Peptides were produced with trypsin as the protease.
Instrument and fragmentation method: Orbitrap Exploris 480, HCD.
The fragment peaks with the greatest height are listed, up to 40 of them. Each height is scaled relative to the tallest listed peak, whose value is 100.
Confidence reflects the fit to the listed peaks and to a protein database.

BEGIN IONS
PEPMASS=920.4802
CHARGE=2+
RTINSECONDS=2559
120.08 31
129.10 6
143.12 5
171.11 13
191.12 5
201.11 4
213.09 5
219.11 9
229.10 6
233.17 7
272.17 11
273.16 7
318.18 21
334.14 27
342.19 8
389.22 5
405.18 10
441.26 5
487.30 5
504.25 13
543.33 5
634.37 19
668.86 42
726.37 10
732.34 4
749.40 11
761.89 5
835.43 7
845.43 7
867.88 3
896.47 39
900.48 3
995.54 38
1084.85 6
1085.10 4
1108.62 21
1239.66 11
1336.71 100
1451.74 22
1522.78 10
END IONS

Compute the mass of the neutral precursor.
1838.946 Da, where the mass equals 2 times (m/z − 1.00728).

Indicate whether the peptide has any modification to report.
No modification to report.

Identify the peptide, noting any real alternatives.
VAFADPMLVFDFSKPR
Probability correct: 99%
Other contenders: none in contention

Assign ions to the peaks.
| m/z | ion |
|---|---|
| 272.17 | y_2 |
| 487.30 | y_4 |
| 634.37 | y_5 |
| 749.40 | y_6 |
| 896.47 | y_7 |
| 995.54 | y_8 |
| 1108.62 | y_9 |
| 1239.66 | y_10 |
| 1336.71 | y_11 |
| 668.86 | y_11++ |
| 1451.74 | y_12 |
| 726.37 | y_12++ |
| 1522.78 | y_13 |
| 761.89 | y_13++ |
| 835.43 | y_14++ |
| 171.11 | b_2 |
| 318.18 | b_3 |
| 389.22 | b_4 |
| 504.25 | b_5 |
| 732.34 | b_7 |
| 845.43 | b_8 |
| 143.12 | a_2 |
| 191.12 | AF-CO internal |
| 201.11 | PM-CO internal |
| 213.09 | DP internal |
| 219.11 | AF internal |
| 229.10 | PM internal |
| 334.14 | FAD internal |
| 342.19 | PML internal |
| 405.18 | AFAD internal |
| 120.08 | immonium F |

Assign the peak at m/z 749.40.
The peak at m/z 749.40 comes from y_6, that is, the last 6 residues (DFSKPR), charge 1+.

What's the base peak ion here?
m/z 1336.71 is assigned as y_11, that is, the last 11 residues (PMLVFDFSKPR), charge 1+.

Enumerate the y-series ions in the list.
y2, y4, y5, y6, y7, y8, y9, y10, y11, y12, y13 and y14.

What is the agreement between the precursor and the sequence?
The m/z calculates to 920.4767, so the error is +3.8 ppm.